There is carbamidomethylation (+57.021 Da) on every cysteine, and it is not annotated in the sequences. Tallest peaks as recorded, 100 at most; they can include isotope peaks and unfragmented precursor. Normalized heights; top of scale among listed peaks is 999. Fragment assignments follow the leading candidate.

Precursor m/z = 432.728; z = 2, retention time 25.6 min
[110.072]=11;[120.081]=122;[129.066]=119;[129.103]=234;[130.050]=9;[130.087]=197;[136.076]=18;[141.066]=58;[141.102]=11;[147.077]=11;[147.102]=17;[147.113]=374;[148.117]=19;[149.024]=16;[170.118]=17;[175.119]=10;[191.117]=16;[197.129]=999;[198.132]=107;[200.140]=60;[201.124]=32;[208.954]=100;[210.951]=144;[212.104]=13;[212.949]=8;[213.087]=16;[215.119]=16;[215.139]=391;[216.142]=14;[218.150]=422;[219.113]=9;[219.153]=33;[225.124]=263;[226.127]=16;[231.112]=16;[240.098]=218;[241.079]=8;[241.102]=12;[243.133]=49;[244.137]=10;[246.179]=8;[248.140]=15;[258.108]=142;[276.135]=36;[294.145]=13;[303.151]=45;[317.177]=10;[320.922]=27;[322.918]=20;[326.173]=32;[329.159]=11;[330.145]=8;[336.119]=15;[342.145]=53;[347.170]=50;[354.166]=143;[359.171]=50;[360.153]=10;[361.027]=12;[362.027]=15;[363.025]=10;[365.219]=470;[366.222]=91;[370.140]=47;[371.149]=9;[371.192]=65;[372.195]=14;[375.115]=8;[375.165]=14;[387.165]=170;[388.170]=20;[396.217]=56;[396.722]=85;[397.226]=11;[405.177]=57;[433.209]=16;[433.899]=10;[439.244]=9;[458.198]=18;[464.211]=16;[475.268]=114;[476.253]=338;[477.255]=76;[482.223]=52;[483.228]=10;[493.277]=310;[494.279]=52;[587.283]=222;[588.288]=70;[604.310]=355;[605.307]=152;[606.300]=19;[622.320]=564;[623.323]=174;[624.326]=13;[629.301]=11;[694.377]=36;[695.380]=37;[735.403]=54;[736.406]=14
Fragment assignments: 147.113: y1, 218.150: y2, 365.219: y3, 493.277: y4, 622.320: y5, 735.403: y6, 243.133: b2, 129.103: y1-H2O, 130.087: y1-NH3, 200.140: y2-H2O, 201.124: y2-NH3, 475.268: y4-H2O, 476.253: y4-NH3, 604.310: y5-H2O, 303.151: y5-NH3²⁺, 225.124: b2-H2O, 354.166: b3-H2O, 482.223: b4-H2O, 215.139: a2, 191.117: internal-FA-CO, 219.113: internal-FA, 240.098: internal-EQ-H2O, 248.140: internal-QF-CO, 258.108: internal-EQ, 276.135: internal-QF, 347.170: internal-QFA, 371.192: internal-LEQ, 387.165: internal-EQF-H2O, 405.177: internal-EQF, 120.081: imm. F, 148.117: y1 iso1, 216.142: a2 iso1, 219.153: y2 iso1, 226.127: b2-H2O iso1, 241.102: internal-EQ-H2O iso1, 244.137: b2 iso1, 366.222: y3 iso1, 372.195: internal-LEQ iso1, 388.170: internal-EQF-H2O iso1, 477.255: y4-NH3 iso1, 483.228: b4-H2O iso1, 494.279: y4 iso1, 623.323: y5 iso1, 624.326: y5 iso2, 736.406: y6 iso1
Best match: ELEQFAK (0.99)
Mods: none
Calculated mass: 863.4389 Da
Bond coverage: 6 of 6
Stretches of unproven order: none

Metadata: Sample origin: Homo sapiens. Proteins were digested with trypsin. Which fragmentation method? HCD.